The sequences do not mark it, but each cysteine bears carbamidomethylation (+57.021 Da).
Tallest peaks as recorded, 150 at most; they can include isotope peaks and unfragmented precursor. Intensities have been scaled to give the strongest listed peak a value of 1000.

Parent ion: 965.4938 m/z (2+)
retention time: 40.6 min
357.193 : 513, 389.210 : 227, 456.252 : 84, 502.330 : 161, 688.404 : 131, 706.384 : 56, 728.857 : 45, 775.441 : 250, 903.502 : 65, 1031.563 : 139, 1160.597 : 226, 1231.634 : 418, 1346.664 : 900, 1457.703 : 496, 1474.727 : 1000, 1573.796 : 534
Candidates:
1. GWLVQDAEQQSWILEK - 0.99
PTMs: none
Explained intensity: 93%
Cleavages seen: 10 of 15
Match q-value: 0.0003
From protein: DNA-directed RNA polymerase subunit beta'' (rpoC2, P56764)
Protein positions: 69-84
Measured neutral mass: 1928.973 Da
Order taken from the database: G1-L3, I13-K16
Assignments: y4 (502.33) | y5 (688.40) | y6 (775.44) | y7 (903.50) | y8 (1031.56) | y9 (1160.60) | y10 (1231.63) | y11 (1346.66) | y12 (1474.73) | y13 (1573.80) | b3 (357.19) | y12-NH3 (1457.70) | y12-H2O 2+ (728.86)

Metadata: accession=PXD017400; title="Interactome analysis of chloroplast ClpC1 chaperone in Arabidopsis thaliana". Biological source: Arabidopsis thaliana. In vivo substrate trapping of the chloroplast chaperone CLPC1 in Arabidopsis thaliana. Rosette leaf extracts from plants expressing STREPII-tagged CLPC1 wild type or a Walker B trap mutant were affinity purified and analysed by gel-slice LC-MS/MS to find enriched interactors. The enzyme used for digestion was trypsin. MS/MS acquired on Q Exactive.